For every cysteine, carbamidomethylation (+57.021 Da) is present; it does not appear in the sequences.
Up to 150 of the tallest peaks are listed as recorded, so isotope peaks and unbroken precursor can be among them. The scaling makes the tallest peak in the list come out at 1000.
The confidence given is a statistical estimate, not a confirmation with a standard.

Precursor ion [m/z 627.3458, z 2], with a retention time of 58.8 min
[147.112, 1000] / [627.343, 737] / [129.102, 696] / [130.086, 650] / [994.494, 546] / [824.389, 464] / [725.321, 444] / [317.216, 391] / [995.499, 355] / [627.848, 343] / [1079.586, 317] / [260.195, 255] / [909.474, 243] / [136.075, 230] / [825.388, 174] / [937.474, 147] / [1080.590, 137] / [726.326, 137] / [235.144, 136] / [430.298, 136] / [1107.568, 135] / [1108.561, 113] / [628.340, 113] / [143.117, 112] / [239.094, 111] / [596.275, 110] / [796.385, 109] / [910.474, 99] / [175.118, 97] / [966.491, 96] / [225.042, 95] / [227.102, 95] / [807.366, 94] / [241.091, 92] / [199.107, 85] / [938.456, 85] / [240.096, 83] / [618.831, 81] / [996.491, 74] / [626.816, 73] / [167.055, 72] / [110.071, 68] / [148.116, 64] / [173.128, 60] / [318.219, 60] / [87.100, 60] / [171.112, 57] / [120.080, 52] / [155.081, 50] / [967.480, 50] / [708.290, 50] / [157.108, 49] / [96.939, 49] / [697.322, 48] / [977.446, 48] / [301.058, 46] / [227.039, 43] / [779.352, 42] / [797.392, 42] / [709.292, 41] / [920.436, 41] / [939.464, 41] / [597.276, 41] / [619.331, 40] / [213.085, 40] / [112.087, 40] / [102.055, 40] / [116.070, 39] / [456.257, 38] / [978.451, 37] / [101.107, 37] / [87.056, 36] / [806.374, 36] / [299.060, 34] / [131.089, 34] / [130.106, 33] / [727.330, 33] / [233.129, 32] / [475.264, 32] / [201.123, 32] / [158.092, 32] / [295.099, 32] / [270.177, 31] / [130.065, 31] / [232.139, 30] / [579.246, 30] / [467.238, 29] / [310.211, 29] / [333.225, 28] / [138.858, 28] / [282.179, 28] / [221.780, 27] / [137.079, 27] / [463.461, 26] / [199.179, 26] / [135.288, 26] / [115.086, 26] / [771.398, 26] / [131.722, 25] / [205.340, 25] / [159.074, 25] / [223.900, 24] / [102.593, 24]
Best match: RFYEEVLGLK
Confidence in the match: 99%
Not ruled out: none found
PTMs: none; Formula: C59H92N14O16; Theoretical neutral mass: 1252.6816 Da; Error: -3.6 ppm; Backbone bonds with an ion: 7 of 9; Protein match: Putative Lactoylglutathione lyase (NITMOv2_0453, A0A0K2G7P0); Position in protein: 21-30; Species: Nitrospira moscoviensis; Neutral mass: 1252.677 Da; Order not fixed by the main ion series: R1-Y3
Annotation: 101.107 -> K immonium | 102.055 -> E immonium | 112.087 -> R-NH3 immonium | 120.080 -> F immonium | 129.102 -> y1-H2O | 130.086 -> y1-NH3 | 130.106 -> y1-H2O 13C | 131.089 -> y1-NH3 13C | 136.075 -> Y immonium | 137.079 -> Y immonium 13C | 143.117 -> int. LG-CO | 147.112 -> y1 | 148.116 -> y1 13C | 171.112 -> int. LG | 260.195 -> y2 | 270.177 -> int. VLG | 317.216 -> y3 | 318.219 -> y3 13C | 430.298 -> y4 | 467.238 -> b3 | 596.275 -> b4 | 597.276 -> b4 13C | 618.831 -> parent-NH3++ | 619.331 -> parent-NH3++ 13C | 627.343 -> parent++ | 627.848 -> parent++ 13C | 697.322 -> a5 | 708.290 -> b5-NH3 | 709.292 -> b5-NH3 13C | 725.321 -> b5 | 726.326 -> b5 13C | 727.330 -> b5 13C2 | 806.374 -> b6-H2O | 807.366 -> b6-NH3 | 824.389 -> b6 | 825.388 -> b6 13C | 909.474 -> a7 | 910.474 -> a7 13C | 937.474 -> b7 | 994.494 -> b8 | 995.499 -> b8 13C | 1079.586 -> a9 | 1080.590 -> a9 13C | 1107.568 -> b9

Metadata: The sample derives from Nitrospira moscoviensis. Sample conditions: run type: fraction series; strain: M-1; genome: NZ_CP011801.1; material: cells; medium: NOB mineral salts medium with nitrite; setting: membrane bioreactor, steady state; extract: soluble protein fraction, high pH reversed-phase fractionated; fraction: high pH fraction 5. Digestion enzyme: trypsin. The data come from Q Exactive.